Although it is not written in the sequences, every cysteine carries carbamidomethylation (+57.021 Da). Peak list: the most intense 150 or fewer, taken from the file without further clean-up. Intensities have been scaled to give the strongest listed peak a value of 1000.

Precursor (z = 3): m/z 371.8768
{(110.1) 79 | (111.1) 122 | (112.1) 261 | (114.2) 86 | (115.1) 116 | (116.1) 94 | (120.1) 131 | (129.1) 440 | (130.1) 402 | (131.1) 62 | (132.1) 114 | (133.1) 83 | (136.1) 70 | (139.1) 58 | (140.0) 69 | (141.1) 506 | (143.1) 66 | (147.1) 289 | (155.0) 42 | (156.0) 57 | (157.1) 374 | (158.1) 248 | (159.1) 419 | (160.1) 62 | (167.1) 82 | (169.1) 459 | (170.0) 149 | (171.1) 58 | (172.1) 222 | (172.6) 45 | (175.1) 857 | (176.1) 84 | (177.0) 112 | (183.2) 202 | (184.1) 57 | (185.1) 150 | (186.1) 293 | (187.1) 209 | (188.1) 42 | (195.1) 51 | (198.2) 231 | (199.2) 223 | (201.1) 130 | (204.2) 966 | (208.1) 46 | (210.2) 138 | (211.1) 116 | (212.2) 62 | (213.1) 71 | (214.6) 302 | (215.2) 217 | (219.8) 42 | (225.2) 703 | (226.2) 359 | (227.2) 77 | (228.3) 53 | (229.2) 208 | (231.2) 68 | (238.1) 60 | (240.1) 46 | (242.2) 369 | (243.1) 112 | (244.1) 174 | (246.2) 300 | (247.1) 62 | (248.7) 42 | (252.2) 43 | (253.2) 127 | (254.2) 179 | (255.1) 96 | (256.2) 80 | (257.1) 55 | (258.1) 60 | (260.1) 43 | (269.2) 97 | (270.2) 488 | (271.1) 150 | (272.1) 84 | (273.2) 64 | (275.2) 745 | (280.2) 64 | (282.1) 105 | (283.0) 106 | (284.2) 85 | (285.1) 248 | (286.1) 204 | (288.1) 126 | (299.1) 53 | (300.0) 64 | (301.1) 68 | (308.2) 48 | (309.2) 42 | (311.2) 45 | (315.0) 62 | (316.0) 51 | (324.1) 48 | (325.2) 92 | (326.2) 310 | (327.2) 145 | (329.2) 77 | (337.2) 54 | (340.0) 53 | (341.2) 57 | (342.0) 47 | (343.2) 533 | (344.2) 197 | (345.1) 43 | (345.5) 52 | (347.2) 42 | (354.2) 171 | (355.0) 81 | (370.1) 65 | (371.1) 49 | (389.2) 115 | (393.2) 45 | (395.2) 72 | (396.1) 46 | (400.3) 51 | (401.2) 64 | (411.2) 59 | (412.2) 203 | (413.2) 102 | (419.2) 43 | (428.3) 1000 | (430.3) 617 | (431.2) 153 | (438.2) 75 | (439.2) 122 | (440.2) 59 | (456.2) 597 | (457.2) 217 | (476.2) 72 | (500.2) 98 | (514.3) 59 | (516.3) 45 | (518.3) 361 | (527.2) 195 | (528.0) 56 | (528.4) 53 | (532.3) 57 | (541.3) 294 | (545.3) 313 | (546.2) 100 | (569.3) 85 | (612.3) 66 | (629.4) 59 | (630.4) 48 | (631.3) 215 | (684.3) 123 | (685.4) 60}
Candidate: RLWIDSPAR (very high, 99%)
Modified residues: none | Chemical formula: C50H80N16O13 | Species: Escherichia coli | Observed mass: 1112.609 Da | Residues the ladder does not order: R1-L2
Annotation:
m/z 428.3: a_3
m/z 175.1: y_1
m/z 430.3: y_4
m/z 456.2: b_3
m/z 343.2: y_3
m/z 270.2: b_2
m/z 129.1: a_1
m/z 159.1: immonium W
m/z 157.1: y_1-H2O
m/z 242.2: a_2
m/z 545.3: y_5
m/z 246.2: y_2
m/z 457.2: b_3 iso1
m/z 431.2: y_4 iso1
m/z 253.2: b_2-NH3
m/z 684.3: b_5
m/z 439.2: b_3-NH3
m/z 546.2: y_5 iso1
m/z 325.2: y_3-H2O
m/z 569.3: b_4
m/z 685.4: b_5 iso1

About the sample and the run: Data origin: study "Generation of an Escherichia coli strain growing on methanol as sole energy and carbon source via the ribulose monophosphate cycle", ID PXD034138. The sample was taken from Escherichia coli. Conditions of this sample: material: cells. Protein cleavage by trypsin. What were the spectra measured on? Orbitrap Fusion Lumos. Fragment tolerance: 0.5 m/z.